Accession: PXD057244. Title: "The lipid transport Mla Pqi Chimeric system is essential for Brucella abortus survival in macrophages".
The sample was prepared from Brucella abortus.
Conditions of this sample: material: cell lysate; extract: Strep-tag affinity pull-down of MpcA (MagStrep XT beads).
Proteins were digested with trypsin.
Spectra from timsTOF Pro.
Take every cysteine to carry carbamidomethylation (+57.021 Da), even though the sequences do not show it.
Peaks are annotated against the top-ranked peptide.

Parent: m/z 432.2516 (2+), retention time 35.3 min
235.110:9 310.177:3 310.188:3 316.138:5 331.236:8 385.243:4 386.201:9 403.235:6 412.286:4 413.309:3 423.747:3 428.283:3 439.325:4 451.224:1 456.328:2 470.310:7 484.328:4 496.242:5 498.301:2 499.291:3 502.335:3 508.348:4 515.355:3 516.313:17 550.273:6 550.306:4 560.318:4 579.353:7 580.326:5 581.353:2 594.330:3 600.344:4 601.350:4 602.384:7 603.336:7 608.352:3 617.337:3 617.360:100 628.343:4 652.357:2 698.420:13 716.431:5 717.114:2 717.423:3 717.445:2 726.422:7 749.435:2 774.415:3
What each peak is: 386.201 is y3-17, 403.235 is y3, 423.747 is prec-17^2+, 470.310 is VTIR internal, 498.301 is y4-18, 499.291 is y4-17, 516.313 is y4, 600.344 is b5-17, 617.360 is y5, 698.420 is y6-18, 716.431 is y6
Top hit: FVTIRID (confidence 0.99)
Monoisotopic mass: 862.4913 Da
Explained intensity: 53%
Bonds covered: 4 of 6
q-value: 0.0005
From protein: Probable periplasmic serine endoprotease DegP-like (BruAb1_1389, Q57CB4)
Protein positions: 518-524
Observed mass: 862.489 Da
Order taken from the database: R5-D7